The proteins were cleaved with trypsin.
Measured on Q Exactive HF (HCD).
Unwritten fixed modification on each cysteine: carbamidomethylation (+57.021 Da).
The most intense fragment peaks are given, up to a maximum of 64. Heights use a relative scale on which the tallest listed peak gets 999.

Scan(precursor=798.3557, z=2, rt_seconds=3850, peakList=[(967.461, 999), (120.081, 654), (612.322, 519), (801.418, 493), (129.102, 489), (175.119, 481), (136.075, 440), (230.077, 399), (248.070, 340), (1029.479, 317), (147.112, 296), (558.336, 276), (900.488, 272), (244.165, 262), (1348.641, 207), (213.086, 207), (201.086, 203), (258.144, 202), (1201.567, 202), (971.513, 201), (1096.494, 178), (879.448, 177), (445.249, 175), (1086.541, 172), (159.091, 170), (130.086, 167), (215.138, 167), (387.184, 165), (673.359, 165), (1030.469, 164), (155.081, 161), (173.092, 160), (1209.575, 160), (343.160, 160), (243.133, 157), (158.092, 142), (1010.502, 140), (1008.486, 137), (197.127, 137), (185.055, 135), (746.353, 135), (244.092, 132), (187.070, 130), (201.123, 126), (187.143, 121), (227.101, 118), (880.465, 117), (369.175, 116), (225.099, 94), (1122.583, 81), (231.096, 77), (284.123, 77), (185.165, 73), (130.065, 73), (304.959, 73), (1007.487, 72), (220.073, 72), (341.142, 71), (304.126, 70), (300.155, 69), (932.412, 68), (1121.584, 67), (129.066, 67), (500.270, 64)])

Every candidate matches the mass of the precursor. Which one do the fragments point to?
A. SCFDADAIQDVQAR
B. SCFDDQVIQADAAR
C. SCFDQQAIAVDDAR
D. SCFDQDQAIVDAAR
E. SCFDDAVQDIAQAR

Candidate E: SCFDDAVQDIAQAR. b and y ions with a match: 6 for A, 6 for B, 5 for C, 5 for D and 11 for E.

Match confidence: 0.99
Marked peaks: 120.081 [imm. F] | 801.418 [y7+] | 175.119 [y1+] | 248.070 [b2+] | 558.336 [y5+] | 900.488 [y8+] | 1348.641 [y12+] | 1201.567 [y11+] | 971.513 [y9+] | 445.249 [y4+] | 1086.541 [y10+] | 673.359 [y6+] | 343.160 [int(VQD)] | 158.092 [y1-NH3+] | 220.073 [a2+] | 300.155 [int(DIA)]
Probably co-isolated: SGLELEPEEPPGWR/2 at m/z 798.38, with 258.144 [b3+] | 387.184 [b4+] | 500.270 [b5+] | 612.322 [y5+] | 967.461 [y8+] | 1096.494 [y9+] | 1209.575 [y10+]